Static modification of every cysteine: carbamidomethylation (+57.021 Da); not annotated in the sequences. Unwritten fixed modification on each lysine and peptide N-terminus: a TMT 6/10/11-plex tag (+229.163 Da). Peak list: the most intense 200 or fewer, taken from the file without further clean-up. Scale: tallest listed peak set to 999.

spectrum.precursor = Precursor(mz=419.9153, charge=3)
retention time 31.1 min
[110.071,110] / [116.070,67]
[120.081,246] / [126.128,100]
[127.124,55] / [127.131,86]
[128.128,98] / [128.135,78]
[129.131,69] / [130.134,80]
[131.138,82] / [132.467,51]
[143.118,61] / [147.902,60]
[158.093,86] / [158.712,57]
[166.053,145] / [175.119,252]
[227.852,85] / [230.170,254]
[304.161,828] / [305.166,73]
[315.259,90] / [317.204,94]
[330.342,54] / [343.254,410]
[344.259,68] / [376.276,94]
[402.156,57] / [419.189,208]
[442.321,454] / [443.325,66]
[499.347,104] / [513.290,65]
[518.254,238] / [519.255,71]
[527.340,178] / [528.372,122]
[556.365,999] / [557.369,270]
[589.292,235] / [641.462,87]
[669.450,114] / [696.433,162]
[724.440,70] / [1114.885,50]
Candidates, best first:
1. LVNIAVDER 99%
Molecular formula: C52[13C]4H97N14[15N]O17 | Calculated mass: 1256.7291 Da | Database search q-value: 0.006 | From protein: Cartilage acidic protein 1 (CRTAC1, Q9NQ79) | Observed mass: 1256.724 Da
Matched peaks: 175.119 is y1 | 304.161 is y2 | 518.254 is y4 | 589.292 is y5 | 343.254 is b1 | 442.321 is b2 | 556.365 is b3 | 669.450 is b4 | 158.093 is y1-NH3 | 315.259 is a1 | 528.372 is a3 | 230.170 is intact tag | 126.128 is reporter | 127.124 is reporter | 127.131 is reporter | 128.128 is reporter | 128.135 is reporter | 129.131 is reporter | 130.134 is reporter | 131.138 is reporter | 305.166 is y2 isotope | 344.259 is b1 isotope | 443.325 is b2 isotope | 519.255 is y4 isotope | 557.369 is b3 isotope

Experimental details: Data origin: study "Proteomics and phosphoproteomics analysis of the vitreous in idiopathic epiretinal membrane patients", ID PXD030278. This one is from Homo sapiens. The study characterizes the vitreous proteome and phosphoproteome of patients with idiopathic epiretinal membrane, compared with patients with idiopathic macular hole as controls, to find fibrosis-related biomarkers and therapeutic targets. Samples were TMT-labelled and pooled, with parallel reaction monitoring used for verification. Digestion was done with trypsin. Fragmentation was carried out by HCD, with Orbitrap Exploris 480 as the instrument.